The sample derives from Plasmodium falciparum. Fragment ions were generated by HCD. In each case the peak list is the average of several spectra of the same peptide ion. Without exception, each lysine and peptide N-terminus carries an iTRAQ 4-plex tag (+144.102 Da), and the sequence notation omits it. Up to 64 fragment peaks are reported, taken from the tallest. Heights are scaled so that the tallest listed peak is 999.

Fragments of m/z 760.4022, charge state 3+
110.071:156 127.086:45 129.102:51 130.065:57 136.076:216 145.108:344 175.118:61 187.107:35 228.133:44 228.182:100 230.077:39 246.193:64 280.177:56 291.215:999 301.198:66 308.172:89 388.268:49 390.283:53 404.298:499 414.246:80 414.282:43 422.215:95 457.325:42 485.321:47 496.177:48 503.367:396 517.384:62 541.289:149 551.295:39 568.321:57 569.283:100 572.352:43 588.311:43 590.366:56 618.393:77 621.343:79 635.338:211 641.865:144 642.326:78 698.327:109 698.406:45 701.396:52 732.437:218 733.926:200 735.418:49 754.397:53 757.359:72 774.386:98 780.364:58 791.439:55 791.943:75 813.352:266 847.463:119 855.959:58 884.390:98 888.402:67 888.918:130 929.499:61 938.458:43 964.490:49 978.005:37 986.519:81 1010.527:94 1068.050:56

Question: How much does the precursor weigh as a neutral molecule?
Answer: The value is 2278.185 Da, the product of (m/z − 1.00728) and 3.

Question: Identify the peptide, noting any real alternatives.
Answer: YNFEDALKYDNDVIK [99%]

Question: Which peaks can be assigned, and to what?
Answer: 136.076 [immonium Y] | 145.108 [intact tag] | 230.077 [int DN] | 280.177 [a1] | 291.215 [y1] | 308.172 [b1] | 404.298 [y2] | 422.215 [b2] | 457.325 [int ALK] | 503.367 [y3] | 541.289 [a3] | 551.295 [int KYD] | 569.283 [b3] | 572.352 [int DALK] | 618.393 [y4] | 635.338 [b8(2+)] | 641.865 [y8(2+)] | 698.327 [b4] | 698.406 [y9(2+)] | 732.437 [y5] | 733.926 [y10(2+)] | 754.397 [precursor-18(3+)] | 774.386 [b10(2+)] | 791.439 [y11(2+)] | 791.943 [y11(2+) isotope] | 813.352 [b5] | 847.463 [y6] | 855.959 [y12(2+)] | 884.390 [b6] | 888.918 [b12(2+)] | 929.499 [y13(2+)] | 938.458 [b13(2+)] | 978.005 [y14-17(2+)] | 986.519 [y14(2+)] | 1010.527 [y7]

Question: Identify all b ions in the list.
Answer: b1, b2, b3, b4, b5, b6, b8, b10, b12 and b13.

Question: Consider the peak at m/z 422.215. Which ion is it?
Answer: m/z 422.215: b2, the first 2 residues (YN), charge 1+.

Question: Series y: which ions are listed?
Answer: y1, y2, y3, y4, y5, y6, y7, y8, y9, y10, y11, y12, y13 and y14.